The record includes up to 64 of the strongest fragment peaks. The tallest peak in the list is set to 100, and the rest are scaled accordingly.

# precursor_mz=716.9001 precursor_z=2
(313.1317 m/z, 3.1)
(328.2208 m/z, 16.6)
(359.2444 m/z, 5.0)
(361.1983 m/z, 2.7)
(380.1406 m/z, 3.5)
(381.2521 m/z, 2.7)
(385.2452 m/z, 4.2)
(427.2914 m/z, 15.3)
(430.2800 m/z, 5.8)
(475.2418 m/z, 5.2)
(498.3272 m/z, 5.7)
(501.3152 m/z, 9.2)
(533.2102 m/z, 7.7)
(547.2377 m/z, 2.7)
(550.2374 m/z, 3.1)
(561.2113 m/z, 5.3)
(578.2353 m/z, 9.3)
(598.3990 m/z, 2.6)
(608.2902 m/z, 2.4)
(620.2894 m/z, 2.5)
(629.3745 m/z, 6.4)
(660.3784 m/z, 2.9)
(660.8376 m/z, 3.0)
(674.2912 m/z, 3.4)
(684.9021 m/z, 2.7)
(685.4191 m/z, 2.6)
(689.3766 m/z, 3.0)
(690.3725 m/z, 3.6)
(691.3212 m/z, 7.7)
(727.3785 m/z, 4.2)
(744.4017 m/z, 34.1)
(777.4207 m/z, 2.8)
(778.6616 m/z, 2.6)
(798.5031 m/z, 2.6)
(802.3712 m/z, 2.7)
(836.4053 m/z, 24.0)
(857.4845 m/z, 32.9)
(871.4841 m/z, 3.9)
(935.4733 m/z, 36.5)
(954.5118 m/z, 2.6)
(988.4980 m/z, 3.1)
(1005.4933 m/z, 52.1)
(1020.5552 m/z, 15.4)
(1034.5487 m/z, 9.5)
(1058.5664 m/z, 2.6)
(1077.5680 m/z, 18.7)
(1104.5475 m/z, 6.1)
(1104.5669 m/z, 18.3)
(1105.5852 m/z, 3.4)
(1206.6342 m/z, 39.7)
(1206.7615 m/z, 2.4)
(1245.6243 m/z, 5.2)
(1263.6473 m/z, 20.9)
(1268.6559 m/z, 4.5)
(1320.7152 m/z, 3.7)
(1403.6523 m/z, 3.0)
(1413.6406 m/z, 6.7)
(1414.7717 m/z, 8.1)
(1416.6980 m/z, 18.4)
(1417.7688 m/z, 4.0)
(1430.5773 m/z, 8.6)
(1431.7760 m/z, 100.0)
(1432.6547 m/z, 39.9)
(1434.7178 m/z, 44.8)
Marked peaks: 361.1983 = y2 +WR; 475.2418 = y3 +N; 689.3766 = y4 +K(hib); 836.4053 = y5 +M(ox); 935.4733 = y6 +V; 1034.5487 = y7 +V; 1105.5852 = y8 +A; 1206.6342 = y9 +T; 328.2208 = b3 +LIT; 498.3272 = b5 +AV; 871.4841 = y6-CH4SO; 381.2521 = b4-H2O; 684.9021 = precursor-CH4SO++; 385.2452 = int. ITAV
Peptide: LITAVVM(ox)K(hib)NWR [good]
PTMs: oxidation on M7 and hydroxyisobutyrylation on K8
Formula: C65H109N17O17S
Matched intensity: 22%
Bonds covered: 8 of 10
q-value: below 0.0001
Protein's organism: Mus musculus
Precursor neutral mass: 1431.786 Da

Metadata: The sample material stems from Mus musculus. The sample: material: kidney. Digestion: trypsin. Source instrument: timsTOF Pro. Note that fragments of known charge are reported as if singly charged.